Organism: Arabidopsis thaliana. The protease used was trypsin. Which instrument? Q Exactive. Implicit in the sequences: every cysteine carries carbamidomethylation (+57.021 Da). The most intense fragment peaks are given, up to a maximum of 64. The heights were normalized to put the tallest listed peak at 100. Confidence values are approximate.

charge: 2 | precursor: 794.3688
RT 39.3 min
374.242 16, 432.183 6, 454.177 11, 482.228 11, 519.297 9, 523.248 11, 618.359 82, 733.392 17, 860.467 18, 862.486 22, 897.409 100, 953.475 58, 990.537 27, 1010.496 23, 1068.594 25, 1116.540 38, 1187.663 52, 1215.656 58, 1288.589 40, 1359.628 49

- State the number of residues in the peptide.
  Length: 15 residues.

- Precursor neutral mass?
  The expression (m/z − 1.00728) × 2 evaluates to 1586.723 Da.

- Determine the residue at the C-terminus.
  Lysine (K).

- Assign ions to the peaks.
  374.242: y4+; 618.359: y6+; 733.392: y7+; 953.475: y9+; 1116.540: y10+; 1288.589: y12+; 1359.628: y13+

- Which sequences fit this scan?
  EVAGDYGYDPFGLGK (99%)

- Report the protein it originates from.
  Chlorophyll a-b binding protein CP26, chloroplastic (LHCB5, Q9XF89), residues 88 to 102 (other genes whose proteins hold it: 1).